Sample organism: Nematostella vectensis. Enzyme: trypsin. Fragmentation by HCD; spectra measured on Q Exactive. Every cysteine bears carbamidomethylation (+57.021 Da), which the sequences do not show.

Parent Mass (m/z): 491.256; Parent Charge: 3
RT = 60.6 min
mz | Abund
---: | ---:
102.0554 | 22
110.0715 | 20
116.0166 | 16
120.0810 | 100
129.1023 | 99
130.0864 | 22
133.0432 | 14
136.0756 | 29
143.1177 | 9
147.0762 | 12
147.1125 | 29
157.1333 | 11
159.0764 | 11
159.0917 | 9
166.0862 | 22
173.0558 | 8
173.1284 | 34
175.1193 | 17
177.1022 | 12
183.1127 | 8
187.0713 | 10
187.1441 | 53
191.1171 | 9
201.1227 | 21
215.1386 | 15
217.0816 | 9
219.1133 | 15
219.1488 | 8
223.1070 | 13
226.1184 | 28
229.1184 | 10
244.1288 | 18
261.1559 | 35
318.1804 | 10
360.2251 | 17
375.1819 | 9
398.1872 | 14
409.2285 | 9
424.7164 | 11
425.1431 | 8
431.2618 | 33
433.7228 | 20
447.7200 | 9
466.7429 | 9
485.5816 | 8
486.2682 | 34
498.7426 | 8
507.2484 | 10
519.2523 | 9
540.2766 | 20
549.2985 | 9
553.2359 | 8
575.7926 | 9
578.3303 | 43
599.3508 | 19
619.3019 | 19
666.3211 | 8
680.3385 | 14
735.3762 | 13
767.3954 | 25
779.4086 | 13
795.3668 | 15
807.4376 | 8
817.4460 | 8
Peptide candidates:
1. N(+0.98)GDHKLEVFAVNK | 98%
Mods: deamidation on N1; Bond coverage: 10 of 12; Source protein: Uncharacterized protein (NEMVEDRAFT_v1g236748, A7RYG0); Organism: Nematostella vectensis; Observed mass: 1470.746 Da; Order not shown by the fragments: N1-G2, D3-H4
Identified fragments:
| m/z | ion |
|---|---|
| 102.0554 | imm. E |
| 110.0715 | imm. H |
| 120.0810 | imm. F |
| 129.1023 | y1-H2O |
| 130.0864 | y1-NH3 |
| 147.1125 | y1 |
| 173.0558 | b2 |
| 244.1288 | y2-NH3 |
| 261.1559 | y2 |
| 318.1804 | internal VFA |
| 360.2251 | y3 |
| 398.1872 | b7(2+) |
| 425.1431 | b4 |
| 431.2618 | y4 |
| 447.7200 | b8(2+) |
| 485.5816 | p-NH3(3+) |
| 553.2359 | b5 |
| 578.3303 | y5 |
| 666.3211 | b6 |
| 795.3668 | b7 |